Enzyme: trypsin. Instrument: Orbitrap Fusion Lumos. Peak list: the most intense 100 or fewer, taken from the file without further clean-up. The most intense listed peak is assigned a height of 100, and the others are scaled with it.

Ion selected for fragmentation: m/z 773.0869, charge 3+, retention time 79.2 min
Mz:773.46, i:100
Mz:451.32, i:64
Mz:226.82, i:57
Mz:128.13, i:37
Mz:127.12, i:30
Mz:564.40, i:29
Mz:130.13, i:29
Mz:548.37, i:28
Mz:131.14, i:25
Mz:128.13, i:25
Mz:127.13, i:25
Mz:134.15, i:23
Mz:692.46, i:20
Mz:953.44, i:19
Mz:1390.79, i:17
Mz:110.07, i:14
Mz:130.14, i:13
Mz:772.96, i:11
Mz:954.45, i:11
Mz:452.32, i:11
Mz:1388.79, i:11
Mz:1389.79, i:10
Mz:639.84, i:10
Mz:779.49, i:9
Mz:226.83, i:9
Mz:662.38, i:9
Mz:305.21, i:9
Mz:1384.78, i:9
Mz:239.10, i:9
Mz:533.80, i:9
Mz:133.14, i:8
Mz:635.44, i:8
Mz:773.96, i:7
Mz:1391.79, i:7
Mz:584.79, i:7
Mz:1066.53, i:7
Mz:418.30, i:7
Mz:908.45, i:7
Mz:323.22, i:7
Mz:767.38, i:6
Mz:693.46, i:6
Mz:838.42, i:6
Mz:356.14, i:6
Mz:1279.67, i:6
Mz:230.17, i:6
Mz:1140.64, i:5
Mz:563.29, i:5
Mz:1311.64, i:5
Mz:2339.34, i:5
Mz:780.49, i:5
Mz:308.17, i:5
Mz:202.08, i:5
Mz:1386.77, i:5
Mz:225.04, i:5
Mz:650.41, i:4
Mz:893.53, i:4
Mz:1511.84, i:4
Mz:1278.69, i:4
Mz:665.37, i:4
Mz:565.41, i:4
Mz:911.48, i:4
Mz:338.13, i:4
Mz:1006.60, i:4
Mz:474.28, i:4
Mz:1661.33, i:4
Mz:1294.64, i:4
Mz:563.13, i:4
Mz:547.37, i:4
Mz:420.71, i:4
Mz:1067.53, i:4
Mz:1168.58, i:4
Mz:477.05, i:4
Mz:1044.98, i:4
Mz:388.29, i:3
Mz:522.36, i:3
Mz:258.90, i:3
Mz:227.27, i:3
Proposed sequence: HGITATWADLTSGLNSGAIK(+304.21) (0.99)
Mods: a TMTpro tag on K20; Formula: C96[13C]7H166N26[15N]2O32; Explained intensity: 51%; Bond coverage: 12 of 19
Marked peaks:
m/z 110.07: immonium H
m/z 127.12: reporter ion
m/z 127.13: reporter ion
m/z 128.13: reporter ion
m/z 128.13: reporter ion
m/z 130.13: reporter ion
m/z 130.14: reporter ion
m/z 131.14: reporter ion
m/z 133.14: reporter ion
m/z 134.15: reporter ion
m/z 305.21: tag ion
m/z 308.17: b3
m/z 451.32: y1
m/z 452.32: y1 isotope
m/z 563.29: b6-H2O
m/z 564.40: y2
m/z 565.41: y2 isotope
m/z 635.44: y3
m/z 692.46: y4
m/z 693.46: y4 isotope
m/z 767.38: b7
m/z 779.49: y5
m/z 780.49: y5 isotope
m/z 838.42: b8
m/z 893.53: y6
m/z 953.44: b9
m/z 954.45: b9 isotope
m/z 1066.53: b10
m/z 1067.53: b10 isotope
m/z 1311.64: b13